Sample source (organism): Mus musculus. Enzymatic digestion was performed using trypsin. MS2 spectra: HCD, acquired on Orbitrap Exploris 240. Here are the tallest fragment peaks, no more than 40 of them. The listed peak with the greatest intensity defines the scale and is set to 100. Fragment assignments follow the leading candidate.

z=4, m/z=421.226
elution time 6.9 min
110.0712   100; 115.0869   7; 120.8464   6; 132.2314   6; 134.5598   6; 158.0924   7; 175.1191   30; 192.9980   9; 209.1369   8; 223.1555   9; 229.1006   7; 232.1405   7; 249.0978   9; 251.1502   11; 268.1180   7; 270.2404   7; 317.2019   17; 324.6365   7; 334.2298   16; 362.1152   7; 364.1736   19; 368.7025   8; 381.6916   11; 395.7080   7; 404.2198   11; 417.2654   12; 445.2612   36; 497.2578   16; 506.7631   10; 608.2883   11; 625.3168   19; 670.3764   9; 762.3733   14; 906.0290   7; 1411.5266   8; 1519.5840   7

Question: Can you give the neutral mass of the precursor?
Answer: Applying (m/z − 1.00728) × 4 yields 1680.875 Da.

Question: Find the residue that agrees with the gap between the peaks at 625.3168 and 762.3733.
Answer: Difference 137.0565, in line with histidine (H) (residue mass 137.0589).

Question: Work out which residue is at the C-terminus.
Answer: It is arginine (R).

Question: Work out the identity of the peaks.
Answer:
175.1191: y1
497.2578: y4
625.3168: y5
762.3733: y6
381.6916: y6(2+)
506.7631: y8(2+)
317.2019: b1
445.2612: b2
670.3764: b4
404.2198: b5(2+)
158.0924: y1-NH3
608.2883: y5-NH3
395.7080: b5-NH3(2+)
417.2654: a2
223.1555: internal-HL-CO
251.1502: internal-HL
110.0712: imm H

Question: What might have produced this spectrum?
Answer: (+229.16)-SQPQHLHQGQHR (99%)

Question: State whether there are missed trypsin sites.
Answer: No missed cleavages.

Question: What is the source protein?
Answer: Tudor domain-containing protein 3 (Tdrd3, Q91W18), residues 384 to 395.

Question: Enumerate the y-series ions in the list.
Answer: y1, y4, y5, y6 and y8.

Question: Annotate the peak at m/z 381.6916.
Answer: The peak at m/z 381.6916 is the ion y6(2+), which here means the last 6 residues (HQGQHR), charge 2+.